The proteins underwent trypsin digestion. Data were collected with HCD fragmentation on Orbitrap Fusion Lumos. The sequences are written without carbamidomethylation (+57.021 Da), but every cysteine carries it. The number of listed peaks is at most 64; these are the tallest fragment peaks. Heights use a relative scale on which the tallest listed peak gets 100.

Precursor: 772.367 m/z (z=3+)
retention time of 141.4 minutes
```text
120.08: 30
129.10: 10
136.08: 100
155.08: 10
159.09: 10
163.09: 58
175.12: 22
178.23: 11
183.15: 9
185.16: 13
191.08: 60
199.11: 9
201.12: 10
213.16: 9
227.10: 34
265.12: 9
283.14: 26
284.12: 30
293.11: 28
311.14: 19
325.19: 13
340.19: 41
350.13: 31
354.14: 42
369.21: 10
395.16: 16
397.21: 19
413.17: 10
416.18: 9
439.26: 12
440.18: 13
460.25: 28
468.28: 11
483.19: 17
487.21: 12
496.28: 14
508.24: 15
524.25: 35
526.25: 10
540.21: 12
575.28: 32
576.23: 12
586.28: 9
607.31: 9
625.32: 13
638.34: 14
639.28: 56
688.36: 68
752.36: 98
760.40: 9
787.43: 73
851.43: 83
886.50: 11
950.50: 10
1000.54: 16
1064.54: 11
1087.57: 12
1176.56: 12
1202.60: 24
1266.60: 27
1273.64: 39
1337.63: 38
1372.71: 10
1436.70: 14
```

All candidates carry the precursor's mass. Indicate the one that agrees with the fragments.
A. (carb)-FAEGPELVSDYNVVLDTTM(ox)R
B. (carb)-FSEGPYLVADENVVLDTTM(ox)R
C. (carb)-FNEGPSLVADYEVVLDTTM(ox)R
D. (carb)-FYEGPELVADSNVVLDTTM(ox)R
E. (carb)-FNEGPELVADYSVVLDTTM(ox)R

D, sequence (carb)-FYEGPELVADSNVVLDTTM(ox)R. The b and y ion matches total 8 for A, 8 for B, 7 for C, 14 for D and 7 for E.

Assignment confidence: fairly confident, 90%
Assignments: 175.12 (y1) | 524.25 (y4) | 639.28 (y5) | 752.36 (y6) | 851.43 (y7) | 950.50 (y8) | 1064.54 (y9) | 1266.60 (y11) | 1337.63 (y12) | 1436.70 (y13) | 191.08 (b1) | 354.14 (b2) | 483.19 (b3) | 540.21 (b4) | 460.25 (y4-CH4SO) | 575.28 (y5-CH4SO) | 311.14 (y5-H2O²⁺) | 688.36 (y6-CH4SO) | 787.43 (y7-CH4SO) | 886.50 (y8-CH4SO) | 1000.54 (y9-CH4SO) | 1087.57 (y10-CH4SO) | 1202.60 (y11-CH4SO) | 1273.64 (y12-CH4SO) | 1372.71 (y13-CH4SO) | 163.09 (a1) | 155.08 (int GP) | 185.16 (int LV-CO) | 199.11 (int PE-CO) | 213.16 (int LV) | 227.10 (int PE) | 265.12 (int YE-CO) | 284.12 (int EGP) | 293.11 (int YE) | 340.19 (int PEL) | 350.13 (int YEG) | 397.21 (int GPEL) | 413.17 (int EGPE) | 416.18 (int DSNV) | 439.26 (int PELV) | 625.32 (int PELVAD) | 120.08 (imm(F)) | 136.08 (imm(Y))